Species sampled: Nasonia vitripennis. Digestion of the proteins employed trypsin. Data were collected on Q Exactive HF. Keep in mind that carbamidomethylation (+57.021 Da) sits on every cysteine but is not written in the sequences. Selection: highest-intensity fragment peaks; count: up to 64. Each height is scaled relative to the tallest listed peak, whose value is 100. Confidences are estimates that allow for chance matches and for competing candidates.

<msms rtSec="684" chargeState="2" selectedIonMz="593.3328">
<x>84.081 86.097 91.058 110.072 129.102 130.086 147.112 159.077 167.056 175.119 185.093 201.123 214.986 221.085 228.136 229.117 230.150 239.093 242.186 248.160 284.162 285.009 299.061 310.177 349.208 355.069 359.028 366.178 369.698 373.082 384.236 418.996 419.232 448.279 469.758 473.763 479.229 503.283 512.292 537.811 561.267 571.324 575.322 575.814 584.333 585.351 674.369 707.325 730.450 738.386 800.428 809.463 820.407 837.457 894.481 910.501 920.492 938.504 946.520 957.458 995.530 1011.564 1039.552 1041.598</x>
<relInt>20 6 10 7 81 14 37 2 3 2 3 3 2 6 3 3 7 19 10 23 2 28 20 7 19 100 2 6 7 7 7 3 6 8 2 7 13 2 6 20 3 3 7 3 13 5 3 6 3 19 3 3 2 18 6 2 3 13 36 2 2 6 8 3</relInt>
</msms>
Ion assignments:
| m/z | ion |
|---|---|
| 84.081 | immonium K-NH3 |
| 129.102 | y1-H2O |
| 130.086 | y1-NH3 |
| 147.112 | y1 |
| 228.136 | b2 |
| 230.150 | y2-H2O |
| 248.160 | y2 |
| 349.208 | y3 |
| 369.698 | b6++ |
| 384.236 | b3 |
| 419.232 | b7++ |
| 448.279 | y4 |
| 469.758 | b8++ |
| 512.292 | b4 |
| 584.333 | precursor-H2O++ |
| 674.369 | y6 |
| 738.386 | b6 |
| 809.463 | a7 |
| 837.457 | b7 |
| 920.492 | b8-H2O |
| 938.504 | b8 |
| 1011.564 | a9 |
| 1039.552 | b9 |
Proposed sequence: VQRQPEVTTK, 99%
Modifications: none
Chemical formula: C50H88N16O17
Matched intensity: 46%
Bonds covered: 7 of 9
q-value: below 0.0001
Neutral mass: 1184.651 Da